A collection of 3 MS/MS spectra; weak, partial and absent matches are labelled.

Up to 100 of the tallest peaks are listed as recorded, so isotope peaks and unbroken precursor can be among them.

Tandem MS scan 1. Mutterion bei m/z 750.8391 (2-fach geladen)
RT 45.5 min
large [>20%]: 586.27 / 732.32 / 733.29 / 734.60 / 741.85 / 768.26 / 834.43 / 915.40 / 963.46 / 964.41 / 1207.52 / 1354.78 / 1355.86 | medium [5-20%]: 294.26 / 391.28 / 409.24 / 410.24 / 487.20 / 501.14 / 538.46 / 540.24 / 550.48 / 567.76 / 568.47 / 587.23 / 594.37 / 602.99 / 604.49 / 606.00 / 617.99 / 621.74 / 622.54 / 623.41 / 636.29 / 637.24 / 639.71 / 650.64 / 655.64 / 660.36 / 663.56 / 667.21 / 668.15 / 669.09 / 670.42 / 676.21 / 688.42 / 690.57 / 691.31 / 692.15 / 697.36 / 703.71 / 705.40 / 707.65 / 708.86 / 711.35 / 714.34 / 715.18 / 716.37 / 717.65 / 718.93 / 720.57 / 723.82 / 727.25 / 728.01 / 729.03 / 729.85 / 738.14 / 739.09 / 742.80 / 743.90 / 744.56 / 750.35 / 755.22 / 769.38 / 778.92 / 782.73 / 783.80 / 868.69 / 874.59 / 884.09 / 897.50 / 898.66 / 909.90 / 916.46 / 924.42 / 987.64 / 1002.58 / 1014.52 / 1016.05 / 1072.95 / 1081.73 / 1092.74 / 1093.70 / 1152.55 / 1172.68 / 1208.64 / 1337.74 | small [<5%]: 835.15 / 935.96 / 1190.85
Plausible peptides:
1. KAEGTVFTEEDFQ, 99%
Modifications: none
Matched intensity: 48%
Bonds covered: 8 of 12
Taxon: Homo sapiens
Observed mass: 1499.664 Da
Assigned peaks: 294.26: y2, 409.24: y3, 487.20: b5, 586.27: b6, 587.23: b6 13C, 604.49: b11^2, 667.21: y5, 668.15: y5 13C, 705.40: a7, 733.29: b7, 741.85: precursor-H2O^2, 768.26: y6, 834.43: b8, 915.40: y7, 916.46: y7 13C, 963.46: b9, 964.41: b9 13C, 1014.52: y8, 1207.52: b11, 1208.64: b11 13C, 1354.78: b12, 1355.86: b12 13C

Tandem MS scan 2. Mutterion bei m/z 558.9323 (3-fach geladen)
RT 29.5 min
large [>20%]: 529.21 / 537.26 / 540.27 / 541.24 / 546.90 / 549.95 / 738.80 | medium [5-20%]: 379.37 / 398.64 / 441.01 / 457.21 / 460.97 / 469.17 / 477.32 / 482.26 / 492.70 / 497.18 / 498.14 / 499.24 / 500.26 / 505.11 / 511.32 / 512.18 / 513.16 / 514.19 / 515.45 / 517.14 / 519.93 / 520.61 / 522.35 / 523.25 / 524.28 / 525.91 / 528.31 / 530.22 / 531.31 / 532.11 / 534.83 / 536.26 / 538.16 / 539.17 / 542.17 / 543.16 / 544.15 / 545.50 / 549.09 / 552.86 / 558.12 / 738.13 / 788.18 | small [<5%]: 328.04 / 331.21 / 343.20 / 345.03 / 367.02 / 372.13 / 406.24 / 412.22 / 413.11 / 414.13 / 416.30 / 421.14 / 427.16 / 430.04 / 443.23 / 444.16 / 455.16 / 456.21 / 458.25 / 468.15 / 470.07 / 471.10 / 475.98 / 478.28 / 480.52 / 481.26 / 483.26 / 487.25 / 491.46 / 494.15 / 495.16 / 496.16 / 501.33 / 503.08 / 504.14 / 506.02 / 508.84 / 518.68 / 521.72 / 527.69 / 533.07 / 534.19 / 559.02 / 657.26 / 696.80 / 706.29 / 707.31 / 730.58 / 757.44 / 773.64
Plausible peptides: no confident match
Observed mass: 1673.775 Da

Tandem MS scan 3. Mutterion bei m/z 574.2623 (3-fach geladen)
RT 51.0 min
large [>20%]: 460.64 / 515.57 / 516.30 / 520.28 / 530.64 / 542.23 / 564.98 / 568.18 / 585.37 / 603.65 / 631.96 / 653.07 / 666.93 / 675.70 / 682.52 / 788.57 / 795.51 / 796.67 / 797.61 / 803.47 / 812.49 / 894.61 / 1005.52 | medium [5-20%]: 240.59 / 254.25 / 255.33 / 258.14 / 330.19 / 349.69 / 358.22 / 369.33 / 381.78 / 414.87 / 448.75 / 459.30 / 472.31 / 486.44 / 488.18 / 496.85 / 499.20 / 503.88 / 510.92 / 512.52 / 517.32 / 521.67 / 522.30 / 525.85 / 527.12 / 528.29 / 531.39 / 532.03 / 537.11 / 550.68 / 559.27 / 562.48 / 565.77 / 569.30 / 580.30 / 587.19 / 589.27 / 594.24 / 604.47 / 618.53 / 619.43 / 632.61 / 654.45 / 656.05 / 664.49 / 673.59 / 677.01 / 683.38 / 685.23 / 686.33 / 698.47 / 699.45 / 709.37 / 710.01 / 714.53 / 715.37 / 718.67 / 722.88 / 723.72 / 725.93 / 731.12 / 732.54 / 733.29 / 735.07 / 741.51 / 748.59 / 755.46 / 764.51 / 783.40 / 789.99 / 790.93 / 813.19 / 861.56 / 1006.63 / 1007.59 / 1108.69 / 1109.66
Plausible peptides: no confident match
Observed mass: 1719.765 Da

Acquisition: The sample was prepared from Homo sapiens. Digestion protease: trypsin. Acquired on LTQ Orbitrap Velos with CID. The fragment scans are low resolution (about ±0.5 m/z).